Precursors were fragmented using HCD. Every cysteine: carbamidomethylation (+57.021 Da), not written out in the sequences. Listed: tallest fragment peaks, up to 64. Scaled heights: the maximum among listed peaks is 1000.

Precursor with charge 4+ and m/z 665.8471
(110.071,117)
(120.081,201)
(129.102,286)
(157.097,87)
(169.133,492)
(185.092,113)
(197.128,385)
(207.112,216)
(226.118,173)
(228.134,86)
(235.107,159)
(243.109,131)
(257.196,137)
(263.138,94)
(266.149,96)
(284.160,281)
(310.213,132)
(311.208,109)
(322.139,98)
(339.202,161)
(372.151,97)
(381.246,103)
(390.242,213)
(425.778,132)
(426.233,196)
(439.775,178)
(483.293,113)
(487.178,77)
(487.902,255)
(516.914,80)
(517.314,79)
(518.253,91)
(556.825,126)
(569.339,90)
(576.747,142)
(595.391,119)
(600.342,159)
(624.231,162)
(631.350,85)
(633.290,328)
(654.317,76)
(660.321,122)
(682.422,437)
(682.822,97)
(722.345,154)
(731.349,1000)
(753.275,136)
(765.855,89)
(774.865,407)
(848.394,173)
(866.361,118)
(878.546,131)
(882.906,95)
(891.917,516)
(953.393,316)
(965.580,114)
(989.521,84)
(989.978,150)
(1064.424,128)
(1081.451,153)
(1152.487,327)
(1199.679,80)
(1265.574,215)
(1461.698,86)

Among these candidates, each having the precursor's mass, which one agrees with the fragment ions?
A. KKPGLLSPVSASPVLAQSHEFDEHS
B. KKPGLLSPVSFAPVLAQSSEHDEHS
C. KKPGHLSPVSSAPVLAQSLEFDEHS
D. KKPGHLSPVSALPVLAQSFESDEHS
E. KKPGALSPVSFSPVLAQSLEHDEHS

E: KKPGALSPVSFSPVLAQSLEHDEHS.

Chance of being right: 0.99
Fragment ions:
| m/z | ion |
|---|---|
| 243.109 | y2 |
| 372.151 | y3 |
| 487.178 | y4 |
| 624.231 | y5 |
| 753.275 | y6 |
| 866.361 | y7 |
| 953.393 | y8 |
| 1081.451 | y9 |
| 1152.487 | y10 |
| 576.747 | y10^2+ |
| 1265.574 | y11 |
| 633.290 | y11^2+ |
| 682.822 | y12^2+ |
| 1461.698 | y13 |
| 731.349 | y13^2+ |
| 487.902 | y13^3+ |
| 774.865 | y14^2+ |
| 516.914 | y14^3+ |
| 848.394 | y15^2+ |
| 891.917 | y16^2+ |
| 989.978 | y18^2+ |
| 660.321 | y18^3+ |
| 257.196 | b2 |
| 129.102 | b2^2+ |
| 595.391 | b6 |
| 682.422 | b7 |
| 390.242 | b8^2+ |
| 878.546 | b9 |
| 439.775 | b9^2+ |
| 965.580 | b10 |
| 483.293 | b10^2+ |
| 556.825 | b11^2+ |
| 1199.679 | b12 |
| 600.342 | b12^2+ |
| 1064.424 | y9-17 |
| 722.345 | y13-18^2+ |
| 765.855 | y14-18^2+ |
| 882.906 | y16-18^2+ |
| 157.097 | internal SP-28 |
| 169.133 | internal PV-28 |
| 185.092 | internal SP |
| 197.128 | internal PV |
| 207.112 | internal SF-28 |
| 226.118 | internal PGA |
| 235.107 | internal SF |
| 266.149 | internal SPV-18 |
| 284.160 | internal SPV |
| 310.213 | internal PVL |
| 322.139 | internal SFS |
| 339.202 | internal PGAL |
| 381.246 | internal PVLA |
| 426.233 | internal PGALS |
| 110.071 | imm H |
| 120.081 | imm F |